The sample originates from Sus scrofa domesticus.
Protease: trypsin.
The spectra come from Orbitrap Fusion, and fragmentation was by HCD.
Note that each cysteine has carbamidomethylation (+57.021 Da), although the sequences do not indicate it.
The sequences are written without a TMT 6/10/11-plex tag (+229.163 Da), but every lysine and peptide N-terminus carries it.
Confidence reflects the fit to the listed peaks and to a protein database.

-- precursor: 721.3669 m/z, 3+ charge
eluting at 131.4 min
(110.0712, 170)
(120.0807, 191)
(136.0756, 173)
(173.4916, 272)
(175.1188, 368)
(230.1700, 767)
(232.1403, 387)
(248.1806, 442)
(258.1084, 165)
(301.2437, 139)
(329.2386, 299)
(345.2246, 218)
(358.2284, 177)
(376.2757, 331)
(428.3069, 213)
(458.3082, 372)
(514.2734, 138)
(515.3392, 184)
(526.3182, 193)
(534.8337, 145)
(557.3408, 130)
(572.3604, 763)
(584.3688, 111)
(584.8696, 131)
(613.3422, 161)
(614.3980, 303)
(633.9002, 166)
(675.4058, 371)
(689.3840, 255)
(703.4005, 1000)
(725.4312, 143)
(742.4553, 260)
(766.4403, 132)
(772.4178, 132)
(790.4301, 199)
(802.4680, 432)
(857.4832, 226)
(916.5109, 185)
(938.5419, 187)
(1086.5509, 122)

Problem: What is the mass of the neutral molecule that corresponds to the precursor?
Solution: The value is 2161.079 Da, the product of (m/z − 1.00728) and 3.

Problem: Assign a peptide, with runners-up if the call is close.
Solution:
#1 VVSGMVNCNDDQGVLLGR (99%)

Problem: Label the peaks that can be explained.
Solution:
| m/z | ion |
|---|---|
| 175.1188 | y1 |
| 230.1700 | intact tag |
| 232.1403 | y2 |
| 301.2437 | a1 |
| 329.2386 | b1 |
| 345.2246 | y3 |
| 428.3069 | b2 |
| 458.3082 | y4 |
| 515.3392 | b3 |
| 572.3604 | b4 |
| 614.3980 | y6 |
| 675.4058 | a5 |
| 703.4005 | b5 |
| 725.4312 | y7-NH3 |
| 742.4553 | y7 |
| 802.4680 | b6 |
| 857.4832 | y8 |
| 916.5109 | b7 |
| 1086.5509 | y10 |

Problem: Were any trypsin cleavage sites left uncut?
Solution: Missed sites: 0.

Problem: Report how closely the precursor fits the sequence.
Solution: The expected m/z is 721.3680, making the error -1.6 ppm.

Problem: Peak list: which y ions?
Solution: y1, y2, y3, y4, y6, y7, y8 and y10.